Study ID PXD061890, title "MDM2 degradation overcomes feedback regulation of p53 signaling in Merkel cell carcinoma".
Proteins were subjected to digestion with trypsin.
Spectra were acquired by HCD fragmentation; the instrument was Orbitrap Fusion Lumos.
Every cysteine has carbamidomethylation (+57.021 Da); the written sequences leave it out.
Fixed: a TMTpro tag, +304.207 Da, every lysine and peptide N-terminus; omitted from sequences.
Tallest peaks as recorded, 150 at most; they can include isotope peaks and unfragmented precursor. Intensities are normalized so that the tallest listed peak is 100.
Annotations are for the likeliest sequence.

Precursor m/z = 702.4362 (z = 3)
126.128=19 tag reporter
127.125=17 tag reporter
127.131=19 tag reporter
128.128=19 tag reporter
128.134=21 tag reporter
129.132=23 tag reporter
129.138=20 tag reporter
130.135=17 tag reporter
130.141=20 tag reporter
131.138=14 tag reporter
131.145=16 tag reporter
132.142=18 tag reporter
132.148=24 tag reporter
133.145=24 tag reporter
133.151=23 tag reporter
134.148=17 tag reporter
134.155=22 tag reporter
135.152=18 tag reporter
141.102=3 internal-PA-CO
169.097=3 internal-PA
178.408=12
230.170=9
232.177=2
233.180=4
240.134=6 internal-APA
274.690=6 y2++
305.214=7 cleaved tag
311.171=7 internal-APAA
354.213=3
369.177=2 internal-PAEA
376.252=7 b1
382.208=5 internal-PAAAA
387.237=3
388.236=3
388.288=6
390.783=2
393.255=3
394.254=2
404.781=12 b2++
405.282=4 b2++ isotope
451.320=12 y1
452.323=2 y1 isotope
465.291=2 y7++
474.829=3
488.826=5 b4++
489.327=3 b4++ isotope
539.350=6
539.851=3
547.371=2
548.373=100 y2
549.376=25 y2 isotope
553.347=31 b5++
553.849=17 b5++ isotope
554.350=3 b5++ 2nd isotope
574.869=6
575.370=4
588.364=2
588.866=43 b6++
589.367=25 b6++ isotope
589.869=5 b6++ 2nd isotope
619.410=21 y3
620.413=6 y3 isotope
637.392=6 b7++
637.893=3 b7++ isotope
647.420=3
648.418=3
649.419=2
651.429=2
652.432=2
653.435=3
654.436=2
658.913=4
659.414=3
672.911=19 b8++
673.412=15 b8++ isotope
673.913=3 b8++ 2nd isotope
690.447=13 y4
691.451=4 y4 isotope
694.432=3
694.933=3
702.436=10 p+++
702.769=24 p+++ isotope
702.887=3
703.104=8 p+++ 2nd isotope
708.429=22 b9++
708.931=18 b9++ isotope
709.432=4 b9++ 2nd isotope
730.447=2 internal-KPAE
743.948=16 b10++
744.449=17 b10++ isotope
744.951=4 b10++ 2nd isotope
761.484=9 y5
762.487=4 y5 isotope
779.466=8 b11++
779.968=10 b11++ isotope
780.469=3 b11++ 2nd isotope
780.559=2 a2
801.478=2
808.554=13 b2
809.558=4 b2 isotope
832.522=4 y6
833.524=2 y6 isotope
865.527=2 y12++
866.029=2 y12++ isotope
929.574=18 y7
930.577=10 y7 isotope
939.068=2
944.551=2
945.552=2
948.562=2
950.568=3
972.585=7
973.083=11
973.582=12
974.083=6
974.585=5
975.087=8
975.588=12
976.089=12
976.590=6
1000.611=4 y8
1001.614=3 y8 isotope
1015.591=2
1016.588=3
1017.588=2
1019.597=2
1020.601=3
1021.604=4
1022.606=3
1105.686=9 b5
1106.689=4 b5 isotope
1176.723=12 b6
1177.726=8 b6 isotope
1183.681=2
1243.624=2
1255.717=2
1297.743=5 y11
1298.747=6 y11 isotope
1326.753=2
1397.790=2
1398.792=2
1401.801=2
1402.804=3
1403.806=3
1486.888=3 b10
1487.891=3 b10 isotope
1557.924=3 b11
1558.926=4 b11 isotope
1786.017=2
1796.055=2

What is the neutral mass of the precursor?
2104.287 Da, where the mass equals 3 times (m/z − 1.00728).

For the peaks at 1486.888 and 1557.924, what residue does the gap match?
Observed 71.036, residue mass 71.037, matched to alanine (A).

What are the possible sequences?
AKPAEAPAAAAPK - 99%

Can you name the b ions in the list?
b1, b2, b4, b5, b6, b7, b8, b9, b10 and b11.

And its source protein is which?
Dihydrolipoyllysine-residue succinyltransferase component of 2-oxoglutarate dehydrogenase complex, mitochondrial (DLST, P36957), residues 153 to 165.

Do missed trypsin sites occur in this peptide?
The peptide contains none.